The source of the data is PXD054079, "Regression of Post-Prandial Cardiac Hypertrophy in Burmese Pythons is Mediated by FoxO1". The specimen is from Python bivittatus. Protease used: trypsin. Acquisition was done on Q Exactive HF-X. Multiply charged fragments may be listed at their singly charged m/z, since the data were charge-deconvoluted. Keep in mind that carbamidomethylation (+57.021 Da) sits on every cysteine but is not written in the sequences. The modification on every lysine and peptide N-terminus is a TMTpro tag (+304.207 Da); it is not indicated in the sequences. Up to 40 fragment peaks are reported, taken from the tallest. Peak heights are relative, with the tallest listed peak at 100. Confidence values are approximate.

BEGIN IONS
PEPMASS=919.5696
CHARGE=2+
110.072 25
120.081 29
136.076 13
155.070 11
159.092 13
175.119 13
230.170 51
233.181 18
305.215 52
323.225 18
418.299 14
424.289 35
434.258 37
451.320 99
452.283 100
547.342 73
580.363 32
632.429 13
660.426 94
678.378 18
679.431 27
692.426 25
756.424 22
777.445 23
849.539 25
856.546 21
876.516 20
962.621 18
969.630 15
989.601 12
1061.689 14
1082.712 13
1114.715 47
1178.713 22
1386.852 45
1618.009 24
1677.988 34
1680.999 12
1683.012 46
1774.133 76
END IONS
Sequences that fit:
* FPEVVLGLVEK, 99%
Calculated mass: 1837.1210 Da | Error: +2.0 ppm | Share of listed intensity explained: 42% | Bonds covered: 8 of 10 | Precursor neutral mass: 1837.125 Da | Order taken from the database: P2-E3, G7-L8
Peak identities:
  451.320 y1
  580.363 y2
  679.431 y3
  849.539 y5
  962.621 y6
  1061.689 y7
  1386.852 y10
  452.283 b1
  678.378 b3
  777.445 b4
  876.516 b5
  989.601 b6
  424.289 a1
  120.081 imm(F)
  305.215 cleaved tag